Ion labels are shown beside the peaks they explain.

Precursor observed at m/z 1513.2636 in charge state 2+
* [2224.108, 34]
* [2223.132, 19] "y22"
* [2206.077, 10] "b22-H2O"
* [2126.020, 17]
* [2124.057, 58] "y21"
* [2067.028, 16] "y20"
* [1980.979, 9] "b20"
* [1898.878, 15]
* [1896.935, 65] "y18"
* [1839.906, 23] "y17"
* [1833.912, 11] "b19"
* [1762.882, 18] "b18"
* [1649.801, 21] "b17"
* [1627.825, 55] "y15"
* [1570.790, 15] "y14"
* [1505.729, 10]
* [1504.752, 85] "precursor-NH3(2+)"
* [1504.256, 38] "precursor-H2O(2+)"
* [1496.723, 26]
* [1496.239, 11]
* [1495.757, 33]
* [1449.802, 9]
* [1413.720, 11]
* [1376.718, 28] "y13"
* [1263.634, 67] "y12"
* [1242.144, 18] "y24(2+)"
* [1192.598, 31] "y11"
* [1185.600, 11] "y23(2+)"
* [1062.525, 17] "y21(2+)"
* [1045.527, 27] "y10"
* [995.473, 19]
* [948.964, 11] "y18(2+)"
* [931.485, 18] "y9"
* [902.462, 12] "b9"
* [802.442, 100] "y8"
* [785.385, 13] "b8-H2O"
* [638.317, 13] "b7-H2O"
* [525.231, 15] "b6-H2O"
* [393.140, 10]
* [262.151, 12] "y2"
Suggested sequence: EAGGIDLFVGGIGPDGH[Carbamidomethyl]IAFNEPGSSLVSR 0.85
Chemical formula: C133H205N37O44 | Theoretical neutral mass: 3024.4941 Da | Protein match: Glucosamine-6-phosphate deaminase 2 (GNPDA2, Q8TDQ7) | Protein's organism: Homo sapiens | Stretches of unproven order: E1-D6, G11-I12, P14-D15, P23-V28, S29-R30

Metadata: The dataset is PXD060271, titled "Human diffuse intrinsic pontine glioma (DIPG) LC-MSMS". The sample is from Homo sapiens. Experimental condition: material: cells; extract: anti-Flag immunoprecipitation. Proteolytic enzyme: trypsin. The mass spectrometer used was Q Exactive HF, with HCD as the fragmentation method.